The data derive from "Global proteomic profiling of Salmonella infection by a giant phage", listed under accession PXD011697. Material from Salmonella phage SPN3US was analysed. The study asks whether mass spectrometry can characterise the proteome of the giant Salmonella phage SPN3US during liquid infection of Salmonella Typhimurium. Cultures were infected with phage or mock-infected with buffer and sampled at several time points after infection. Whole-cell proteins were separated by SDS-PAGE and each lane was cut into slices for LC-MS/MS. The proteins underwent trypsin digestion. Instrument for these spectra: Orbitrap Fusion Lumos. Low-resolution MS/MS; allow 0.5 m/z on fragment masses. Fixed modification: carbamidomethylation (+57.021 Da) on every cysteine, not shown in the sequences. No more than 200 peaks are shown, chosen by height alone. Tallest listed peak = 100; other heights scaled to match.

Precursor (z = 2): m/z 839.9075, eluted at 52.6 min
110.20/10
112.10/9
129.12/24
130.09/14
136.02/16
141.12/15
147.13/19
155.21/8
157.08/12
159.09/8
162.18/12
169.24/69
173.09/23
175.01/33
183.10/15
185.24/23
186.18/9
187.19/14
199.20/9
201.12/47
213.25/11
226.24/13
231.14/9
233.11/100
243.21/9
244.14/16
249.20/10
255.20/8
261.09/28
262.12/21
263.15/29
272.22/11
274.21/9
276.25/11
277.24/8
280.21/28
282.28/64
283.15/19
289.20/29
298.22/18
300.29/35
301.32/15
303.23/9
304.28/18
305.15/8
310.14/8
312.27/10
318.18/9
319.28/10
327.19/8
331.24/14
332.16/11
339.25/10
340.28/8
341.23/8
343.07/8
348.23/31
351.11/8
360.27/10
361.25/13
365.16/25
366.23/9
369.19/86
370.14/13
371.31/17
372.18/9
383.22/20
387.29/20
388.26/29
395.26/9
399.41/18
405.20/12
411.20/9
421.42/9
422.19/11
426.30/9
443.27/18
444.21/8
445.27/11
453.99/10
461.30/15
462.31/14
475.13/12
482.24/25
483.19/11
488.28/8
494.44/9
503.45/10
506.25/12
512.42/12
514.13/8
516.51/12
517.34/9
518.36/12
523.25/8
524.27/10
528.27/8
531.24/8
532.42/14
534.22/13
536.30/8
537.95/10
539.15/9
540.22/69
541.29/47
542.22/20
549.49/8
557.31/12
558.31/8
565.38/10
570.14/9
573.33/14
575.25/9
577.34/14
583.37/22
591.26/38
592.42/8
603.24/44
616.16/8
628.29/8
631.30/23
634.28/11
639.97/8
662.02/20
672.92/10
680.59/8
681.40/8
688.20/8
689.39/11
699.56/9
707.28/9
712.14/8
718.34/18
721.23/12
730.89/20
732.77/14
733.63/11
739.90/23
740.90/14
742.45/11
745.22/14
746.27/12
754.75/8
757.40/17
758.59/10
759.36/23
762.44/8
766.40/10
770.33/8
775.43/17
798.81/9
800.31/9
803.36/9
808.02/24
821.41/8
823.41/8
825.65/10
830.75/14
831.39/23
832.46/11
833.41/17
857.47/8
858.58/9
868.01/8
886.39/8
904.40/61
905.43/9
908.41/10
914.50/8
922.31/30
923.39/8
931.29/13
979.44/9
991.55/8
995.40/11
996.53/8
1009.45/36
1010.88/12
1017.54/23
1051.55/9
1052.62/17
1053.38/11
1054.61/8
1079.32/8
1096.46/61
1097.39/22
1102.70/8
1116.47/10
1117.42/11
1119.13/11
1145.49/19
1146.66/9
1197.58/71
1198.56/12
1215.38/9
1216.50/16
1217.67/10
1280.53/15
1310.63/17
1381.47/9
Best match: (+26)-SSPALTSSYQNEVGGR, strong, 90%
Modifications: an acetaldehyde adduct on the N-terminus
Theoretical neutral mass: 1677.7958 Da
Bond coverage: 12 of 15
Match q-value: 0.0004
Protein: Putative tail sheath protein (SPN3US_0256, G5DEZ9)
Protein positions: 211-226
Species: Salmonella phage
Neutral mass: 1677.800 Da
Order not shown by the fragments: S1-S2, N11-E12
Labelled peaks: y1 175.01; y3 289.20; y4 388.26; y6 631.30; y7 759.36; y9 1009.45; y10 1096.46; y11 1197.58; y12 1310.63; b2 201.12; b3 298.22; b4 369.19; b5 482.24; b6 583.37; b8 757.40; y1-18 157.08; b2-18 183.10; b3-18 280.21; b4-18 351.11; b6-18 565.38; b11-17 1145.49; a2 173.09; a4 341.23; Y immonium 136.02; b4+i 370.14; b5+i 483.19; b8+i 758.59; y10+i 1097.39; b11-17+i 1146.66; y11+i 1198.56